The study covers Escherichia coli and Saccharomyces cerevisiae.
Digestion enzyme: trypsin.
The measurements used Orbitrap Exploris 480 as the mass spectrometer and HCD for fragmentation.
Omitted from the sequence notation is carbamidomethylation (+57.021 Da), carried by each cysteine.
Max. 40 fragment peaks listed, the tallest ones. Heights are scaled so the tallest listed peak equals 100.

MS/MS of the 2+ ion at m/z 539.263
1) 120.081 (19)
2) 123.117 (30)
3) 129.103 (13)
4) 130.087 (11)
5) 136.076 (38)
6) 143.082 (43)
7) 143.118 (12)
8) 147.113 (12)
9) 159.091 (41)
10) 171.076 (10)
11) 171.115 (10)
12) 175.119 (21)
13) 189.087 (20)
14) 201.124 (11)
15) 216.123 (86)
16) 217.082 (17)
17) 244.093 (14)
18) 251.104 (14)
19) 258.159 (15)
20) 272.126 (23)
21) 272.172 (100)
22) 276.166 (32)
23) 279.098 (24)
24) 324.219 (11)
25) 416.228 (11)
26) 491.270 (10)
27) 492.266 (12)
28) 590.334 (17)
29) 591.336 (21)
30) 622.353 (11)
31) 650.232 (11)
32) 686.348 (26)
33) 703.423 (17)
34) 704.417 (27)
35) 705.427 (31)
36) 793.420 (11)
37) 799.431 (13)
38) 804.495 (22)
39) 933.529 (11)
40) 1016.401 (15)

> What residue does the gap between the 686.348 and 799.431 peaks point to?
Peak-to-peak difference 113.083; matches leucine or isoleucine (L/I), residue mass 113.084.

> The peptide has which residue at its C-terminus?
R (arginine).

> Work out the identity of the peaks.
{"175.119": "y1 +R", "272.172": "y2 +P", "686.348": "y6", "799.431": "y7 +I", "279.098": "b2 +YD", "251.104": "a2", "136.076": "Imm-Y"}

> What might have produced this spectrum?
YDIAVEDPR
Assignment confidence: probable
Alternatives: none

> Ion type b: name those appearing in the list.
b2.

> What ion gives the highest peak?
The ion y2 gives the peak at m/z 272.172; it corresponds to the last 2 residues (PR), charge 1+.

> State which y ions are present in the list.
y1, y2, y6 and y7.